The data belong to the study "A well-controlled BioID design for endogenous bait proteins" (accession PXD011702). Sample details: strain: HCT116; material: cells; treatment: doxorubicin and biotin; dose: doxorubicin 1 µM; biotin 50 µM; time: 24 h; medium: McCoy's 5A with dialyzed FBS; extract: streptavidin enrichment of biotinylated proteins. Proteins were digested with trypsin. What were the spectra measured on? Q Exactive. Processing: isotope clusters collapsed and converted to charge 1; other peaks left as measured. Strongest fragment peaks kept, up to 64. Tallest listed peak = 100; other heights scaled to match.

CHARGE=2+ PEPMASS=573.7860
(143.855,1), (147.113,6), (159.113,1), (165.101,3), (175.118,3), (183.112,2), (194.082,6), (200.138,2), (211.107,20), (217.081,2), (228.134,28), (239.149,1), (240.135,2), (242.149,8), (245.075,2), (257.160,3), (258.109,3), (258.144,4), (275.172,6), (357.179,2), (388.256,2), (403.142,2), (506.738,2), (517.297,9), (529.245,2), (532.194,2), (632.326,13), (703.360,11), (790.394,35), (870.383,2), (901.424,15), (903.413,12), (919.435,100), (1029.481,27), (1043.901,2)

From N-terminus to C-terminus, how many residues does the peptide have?
10 residues.

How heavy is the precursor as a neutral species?
With 1.00728 as the proton mass, (m/z − 1.00728) × 2 = 1145.557 Da.

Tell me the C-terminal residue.
Lysine, written K.

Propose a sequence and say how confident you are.
VQESADELQK
Probability correct: 0.99
Competing matches: nothing close

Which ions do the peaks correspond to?
- y1, 147.113
- a2, 200.138
- b2-NH3, 211.107
- int. ES, 217.081
- b2, 228.134
- int. LQ, 242.149
- int. DE, 245.075
- y2-H2O, 257.160
- int. QE, 258.109
- y2-NH3, 258.144
- y2, 275.172
- b3, 357.179
- y3, 388.256
- y4, 517.297
- y5, 632.326
- y6, 703.360
- y7, 790.394
- y8-H2O, 901.424
- y8, 919.435
- y9-H2O, 1029.481

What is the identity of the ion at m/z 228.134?
The ion at m/z 228.134 is b2, corresponding to the first 2 residues (VQ), charge 1+.

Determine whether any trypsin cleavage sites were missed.
None.

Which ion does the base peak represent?
Peak at m/z 919.435, assigned y8: the last 8 residues (ESADELQK), charge 1+.